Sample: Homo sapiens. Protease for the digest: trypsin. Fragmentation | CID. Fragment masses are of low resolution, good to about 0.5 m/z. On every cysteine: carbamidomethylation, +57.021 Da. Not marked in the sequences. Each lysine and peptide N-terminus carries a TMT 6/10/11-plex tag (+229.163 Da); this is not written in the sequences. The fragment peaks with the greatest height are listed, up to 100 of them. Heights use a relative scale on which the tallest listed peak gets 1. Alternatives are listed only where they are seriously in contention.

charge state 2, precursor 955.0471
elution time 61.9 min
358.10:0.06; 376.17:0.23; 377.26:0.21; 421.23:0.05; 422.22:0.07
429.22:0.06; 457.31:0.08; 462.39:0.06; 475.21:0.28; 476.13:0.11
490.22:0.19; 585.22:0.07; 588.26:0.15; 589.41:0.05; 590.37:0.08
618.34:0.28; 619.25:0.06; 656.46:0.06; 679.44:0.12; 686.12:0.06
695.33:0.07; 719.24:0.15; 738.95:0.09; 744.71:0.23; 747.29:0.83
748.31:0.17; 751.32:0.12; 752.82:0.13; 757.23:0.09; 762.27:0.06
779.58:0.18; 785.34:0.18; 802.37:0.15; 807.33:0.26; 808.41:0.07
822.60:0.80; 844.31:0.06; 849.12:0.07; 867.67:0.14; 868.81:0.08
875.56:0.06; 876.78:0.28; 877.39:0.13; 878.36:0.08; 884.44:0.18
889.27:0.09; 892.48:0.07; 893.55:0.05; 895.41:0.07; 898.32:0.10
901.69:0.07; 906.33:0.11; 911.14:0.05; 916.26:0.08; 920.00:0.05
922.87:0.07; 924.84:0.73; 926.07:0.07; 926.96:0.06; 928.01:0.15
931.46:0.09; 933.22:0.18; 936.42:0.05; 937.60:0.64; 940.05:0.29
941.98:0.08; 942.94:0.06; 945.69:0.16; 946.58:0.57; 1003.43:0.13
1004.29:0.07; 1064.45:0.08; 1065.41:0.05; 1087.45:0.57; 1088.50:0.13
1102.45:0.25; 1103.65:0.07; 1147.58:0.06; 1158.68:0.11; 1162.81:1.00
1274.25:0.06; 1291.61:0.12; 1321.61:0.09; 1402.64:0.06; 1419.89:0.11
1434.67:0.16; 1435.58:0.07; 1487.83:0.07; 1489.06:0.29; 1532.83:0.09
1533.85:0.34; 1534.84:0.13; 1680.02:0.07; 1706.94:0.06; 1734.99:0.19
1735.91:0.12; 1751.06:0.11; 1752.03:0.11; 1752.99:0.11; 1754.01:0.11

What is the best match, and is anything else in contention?
FLQEPQDAYIVK, very strong

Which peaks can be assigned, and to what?
  358.10 y1-H2O
  376.17 y1
  457.31 y2-H2O
  462.39 a2
  475.21 y2
  476.13 y2 M+1
  490.22 b2
  588.26 y3
  589.41 y3 M+1
  590.37 a3
  618.34 b3
  619.25 b3 M+1
  747.29 b4
  748.31 b4 M+1
  751.32 y4
  822.60 y5
  844.31 b5
  937.60 y6
  1087.45 b7
  1088.50 b7 M+1
  1158.68 b8
  1162.81 y8
  1291.61 y9
  1321.61 b9
  1402.64 y10-NH3
  1419.89 y10
  1434.67 b10
  1435.58 b10 M+1
  1532.83 y11
  1533.85 b11
  1534.84 b11 M+1

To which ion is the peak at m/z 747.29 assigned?
m/z: 747.29 | Ion: b4 | Description: the first 4 residues (FLQE), charge 1+

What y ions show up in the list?
y1, y2, y3, y4, y5, y6, y8, y9, y10 and y11.

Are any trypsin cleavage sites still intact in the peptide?
No missed cleavages.

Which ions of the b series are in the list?
b2, b3, b4, b5, b7, b8, b9, b10 and b11.